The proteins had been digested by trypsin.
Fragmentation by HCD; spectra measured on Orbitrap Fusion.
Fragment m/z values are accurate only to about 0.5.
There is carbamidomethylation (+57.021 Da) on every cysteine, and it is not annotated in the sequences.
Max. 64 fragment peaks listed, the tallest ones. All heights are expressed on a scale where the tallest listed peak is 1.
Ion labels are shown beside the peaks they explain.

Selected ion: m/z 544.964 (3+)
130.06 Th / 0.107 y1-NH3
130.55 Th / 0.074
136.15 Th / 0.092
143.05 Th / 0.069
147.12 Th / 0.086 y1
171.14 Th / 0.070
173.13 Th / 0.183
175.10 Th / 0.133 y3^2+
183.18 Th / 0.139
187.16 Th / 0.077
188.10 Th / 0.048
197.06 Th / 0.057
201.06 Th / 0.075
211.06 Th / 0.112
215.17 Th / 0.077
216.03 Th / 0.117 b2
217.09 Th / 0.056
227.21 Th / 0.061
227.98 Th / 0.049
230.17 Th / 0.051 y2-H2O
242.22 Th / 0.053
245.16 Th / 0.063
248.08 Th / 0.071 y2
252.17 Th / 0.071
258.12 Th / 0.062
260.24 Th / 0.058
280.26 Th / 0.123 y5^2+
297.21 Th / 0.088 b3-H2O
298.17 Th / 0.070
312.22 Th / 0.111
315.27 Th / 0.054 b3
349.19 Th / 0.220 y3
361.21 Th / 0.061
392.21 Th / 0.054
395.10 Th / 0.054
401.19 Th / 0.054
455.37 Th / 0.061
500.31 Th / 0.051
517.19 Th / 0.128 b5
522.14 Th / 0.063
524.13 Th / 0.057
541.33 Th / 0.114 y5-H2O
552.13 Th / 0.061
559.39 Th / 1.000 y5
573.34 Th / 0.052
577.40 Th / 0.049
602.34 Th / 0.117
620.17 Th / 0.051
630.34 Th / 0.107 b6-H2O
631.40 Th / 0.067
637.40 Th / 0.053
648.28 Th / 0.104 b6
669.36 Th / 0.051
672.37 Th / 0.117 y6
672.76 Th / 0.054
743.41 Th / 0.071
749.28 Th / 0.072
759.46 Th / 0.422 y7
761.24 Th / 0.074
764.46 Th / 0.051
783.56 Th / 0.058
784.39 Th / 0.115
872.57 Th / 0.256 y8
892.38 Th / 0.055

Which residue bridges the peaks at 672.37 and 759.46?
The difference is 87.09, which corresponds to serine (S), residue mass 87.03.

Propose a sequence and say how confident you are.
NTVSDMIISIPITTK (confidence 0.99)

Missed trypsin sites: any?
None were missed.

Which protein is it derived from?
Calx-beta domain-containing protein (AB1Y20_022527, A0AB34JHG7), residues 544 to 558.